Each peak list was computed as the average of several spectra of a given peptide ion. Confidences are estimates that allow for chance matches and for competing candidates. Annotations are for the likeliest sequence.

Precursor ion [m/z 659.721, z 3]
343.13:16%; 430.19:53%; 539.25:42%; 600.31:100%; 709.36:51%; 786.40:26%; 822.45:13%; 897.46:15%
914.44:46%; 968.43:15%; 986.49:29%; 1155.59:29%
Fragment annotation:
430.19 y(4)
600.31 y(6)
914.44 y(9)
1155.59 y(12)
539.25 b(6)
709.36 b(8)
822.45 b(9)
897.46 y(9)-NH3
968.43 y(10)-NH3
Sequences that fit:
1. GIPVATVAIGIAENAGLLAAR (confidence 0.90)
Formula: C88H153N25O26
Share of listed intensity explained: 84%

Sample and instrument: Organism(s): Zea mays. Fragmentation: HCD. Expect fragment mass errors of up to 0.5 m/z.